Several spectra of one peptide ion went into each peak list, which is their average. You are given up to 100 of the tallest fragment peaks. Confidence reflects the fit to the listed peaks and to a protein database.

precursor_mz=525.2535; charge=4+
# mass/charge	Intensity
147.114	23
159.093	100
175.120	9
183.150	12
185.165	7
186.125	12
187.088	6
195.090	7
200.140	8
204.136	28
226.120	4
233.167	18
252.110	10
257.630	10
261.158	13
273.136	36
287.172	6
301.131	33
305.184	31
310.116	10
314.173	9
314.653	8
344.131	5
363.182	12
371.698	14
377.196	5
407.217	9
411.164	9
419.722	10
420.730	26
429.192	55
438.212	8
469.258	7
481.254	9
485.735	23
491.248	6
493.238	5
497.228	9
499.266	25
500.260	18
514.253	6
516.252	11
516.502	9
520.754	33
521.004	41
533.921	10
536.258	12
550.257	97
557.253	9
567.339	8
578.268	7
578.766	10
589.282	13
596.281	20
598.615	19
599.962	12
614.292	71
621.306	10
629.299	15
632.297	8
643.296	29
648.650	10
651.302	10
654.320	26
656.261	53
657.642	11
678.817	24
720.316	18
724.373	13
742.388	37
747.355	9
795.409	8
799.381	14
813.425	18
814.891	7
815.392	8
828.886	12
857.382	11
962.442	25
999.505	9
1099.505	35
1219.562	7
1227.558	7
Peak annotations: 147.114 (y1); 204.136 (y2); 305.184 (y3); 499.266 (y5); 614.292 (y6); 742.388 (y7); 371.698 (y7++); 813.425 (y8); 407.217 (y8++); 999.505 (y9); 500.260 (y9++); 599.962 (y16+++); 654.320 (y17+++); 301.131 (b2); 514.253 (b4); 257.630 (b4++); 857.382 (b7); 429.192 (b7++); 485.735 (b8++); 1099.505 (b9); 550.257 (b9++); 643.296 (b10++); 678.817 (b11++); 533.921 (b13+++); 828.886 (b14++); 598.615 (b15+++); 632.297 (b16+++); 651.302 (b17+++); 186.125 (y2-H2O); 287.172 (y3-H2O); 481.254 (y5-H2O); 596.281 (y6-H2O); 724.373 (y7-H2O); 363.182 (y7-NH3++); 795.409 (y8-H2O); 491.248 (y9-H2O++); 497.228 (b4-NH3); 273.136 (a2); 520.754 (precursor-H2O++++); 521.004 (precursor-NH3++++); 195.090 (GH internal); 200.140 (AK internal); 310.116 (DGH internal); 344.131 (PMD internal); 377.196 (YGR internal); 411.164 (DGHT internal); 438.212 (KDGH internal); 159.093 (immonium W)
Candidates: {"HYGRPMDIEWAKDGHTGK": "99%"}
Molecular formula: C92H136N28O27S | Share of listed intensity explained: 72% | Backbone bonds with an ion: 14 of 17 | Protein: Phosphoenolpyruvate synthase (ppsA, P23538) | Protein positions: 312-329 | Order taken from the database: G3-R4, P5-D7

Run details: The sample was taken from Escherichia coli. Ion dissociation was performed by HCD.